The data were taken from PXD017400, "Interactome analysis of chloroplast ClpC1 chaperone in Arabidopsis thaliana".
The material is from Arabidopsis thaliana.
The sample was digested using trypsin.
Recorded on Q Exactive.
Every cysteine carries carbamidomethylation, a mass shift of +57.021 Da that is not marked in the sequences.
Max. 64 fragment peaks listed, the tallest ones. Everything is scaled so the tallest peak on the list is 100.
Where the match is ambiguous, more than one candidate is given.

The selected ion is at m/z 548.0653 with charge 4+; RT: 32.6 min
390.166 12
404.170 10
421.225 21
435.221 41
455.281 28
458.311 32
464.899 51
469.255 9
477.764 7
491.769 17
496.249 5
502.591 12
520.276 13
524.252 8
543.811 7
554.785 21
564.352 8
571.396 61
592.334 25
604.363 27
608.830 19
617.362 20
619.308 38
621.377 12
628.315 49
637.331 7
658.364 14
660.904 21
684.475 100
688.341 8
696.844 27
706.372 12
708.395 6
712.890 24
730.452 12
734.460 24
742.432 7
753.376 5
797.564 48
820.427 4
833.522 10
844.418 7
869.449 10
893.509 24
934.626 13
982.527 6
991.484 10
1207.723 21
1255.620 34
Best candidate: VEGINDVAALSALKKALWYK
Match probability: 60%
Measured neutral mass: 2188.232 Da
Matched peaks: y3+ 496.249, precursor-NH3++++ 543.811, y10++ 604.363, y11++ 660.904, b9+ 869.449, b10+ 982.527, y10+ 1207.723